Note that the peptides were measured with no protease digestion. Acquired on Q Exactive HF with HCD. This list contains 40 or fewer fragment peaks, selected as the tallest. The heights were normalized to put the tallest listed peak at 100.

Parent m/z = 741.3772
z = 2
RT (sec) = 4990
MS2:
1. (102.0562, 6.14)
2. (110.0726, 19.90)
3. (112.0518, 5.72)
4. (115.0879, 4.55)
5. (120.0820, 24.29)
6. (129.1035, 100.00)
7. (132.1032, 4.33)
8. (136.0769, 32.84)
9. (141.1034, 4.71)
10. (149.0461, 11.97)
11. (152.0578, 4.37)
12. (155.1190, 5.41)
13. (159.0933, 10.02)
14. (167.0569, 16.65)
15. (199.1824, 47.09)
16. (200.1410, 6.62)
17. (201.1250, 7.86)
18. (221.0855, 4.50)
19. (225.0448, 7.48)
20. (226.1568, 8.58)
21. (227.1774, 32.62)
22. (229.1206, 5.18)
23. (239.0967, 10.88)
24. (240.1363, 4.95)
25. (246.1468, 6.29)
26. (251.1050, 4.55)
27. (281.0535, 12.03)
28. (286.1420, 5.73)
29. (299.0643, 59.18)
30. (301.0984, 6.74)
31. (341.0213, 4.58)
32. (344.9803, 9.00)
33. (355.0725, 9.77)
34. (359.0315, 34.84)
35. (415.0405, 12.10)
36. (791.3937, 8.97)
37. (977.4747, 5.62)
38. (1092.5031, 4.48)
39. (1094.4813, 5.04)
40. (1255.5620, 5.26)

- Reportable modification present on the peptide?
  Modifications to report: none.

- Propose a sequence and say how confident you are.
  LLYDWSDKNTNI, secure

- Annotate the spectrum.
  a2 199.1824
immonium Y 136.0769
b2 227.1774
immonium W 159.0933
y7 791.3937
y2 246.1468
y8 977.4747
y10 1255.5620
y2-17 229.1206
y9 1092.5031
y1 132.1032

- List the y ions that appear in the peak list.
  y1, y2, y7, y8, y9 and y10.